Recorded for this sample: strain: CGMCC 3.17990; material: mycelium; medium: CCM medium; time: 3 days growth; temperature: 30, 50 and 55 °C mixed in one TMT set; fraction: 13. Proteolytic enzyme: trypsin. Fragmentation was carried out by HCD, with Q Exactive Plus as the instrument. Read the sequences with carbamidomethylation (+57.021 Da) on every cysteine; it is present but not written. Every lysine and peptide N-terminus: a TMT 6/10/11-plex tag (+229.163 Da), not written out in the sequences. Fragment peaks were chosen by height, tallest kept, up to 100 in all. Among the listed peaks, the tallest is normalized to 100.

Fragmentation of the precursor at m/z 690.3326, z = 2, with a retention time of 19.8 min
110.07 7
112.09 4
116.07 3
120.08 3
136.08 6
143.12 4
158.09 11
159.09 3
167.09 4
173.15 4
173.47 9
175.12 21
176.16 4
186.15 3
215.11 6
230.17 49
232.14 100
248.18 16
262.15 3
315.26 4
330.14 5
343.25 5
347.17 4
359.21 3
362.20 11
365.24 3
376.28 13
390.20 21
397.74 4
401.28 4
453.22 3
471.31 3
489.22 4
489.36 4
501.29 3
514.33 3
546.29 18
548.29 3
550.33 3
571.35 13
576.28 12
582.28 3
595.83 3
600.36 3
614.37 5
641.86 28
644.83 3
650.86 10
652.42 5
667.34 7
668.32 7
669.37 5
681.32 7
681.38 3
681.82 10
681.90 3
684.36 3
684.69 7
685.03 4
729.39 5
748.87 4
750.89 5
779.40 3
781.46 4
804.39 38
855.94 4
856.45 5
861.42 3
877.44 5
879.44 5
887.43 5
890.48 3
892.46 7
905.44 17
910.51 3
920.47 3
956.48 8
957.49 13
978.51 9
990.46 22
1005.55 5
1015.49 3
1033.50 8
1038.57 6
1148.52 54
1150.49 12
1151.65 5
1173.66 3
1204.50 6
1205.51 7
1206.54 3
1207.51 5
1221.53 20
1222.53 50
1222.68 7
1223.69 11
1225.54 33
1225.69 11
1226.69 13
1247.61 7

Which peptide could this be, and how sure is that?
CWDLTQDGR
Confidence in the match: secure, 99%

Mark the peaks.
112.09 (imm(R-NH3)); 158.09 (y1-NH3); 159.09 (imm(W)); 175.12 (y1); 215.11 (y2-NH3); 230.17 (intact tag); 232.14 (y2); 330.14 (y3-NH3); 347.17 (y3); 362.20 (a1); 390.20 (b1); 548.29 (a2); 576.28 (b2); 681.32 (p-H2O++); 681.82 (p-NH3++); 804.39 (b4); 877.44 (a5); 887.43 (b5-H2O); 905.44 (b5); 990.46 (y8); 1015.49 (b6-H2O); 1033.50 (b6); 1148.52 (b7)
Looks chimeric with: LQEEYIK/2 at m/z 690.91, with 376.28 (y1); 471.31 (b2); 489.36 (y2); 600.36 (b3); 652.42 (y3); 729.39 (b4); 781.46 (y4); 892.46 (b5); 910.51 (y5); 1038.57 (y6)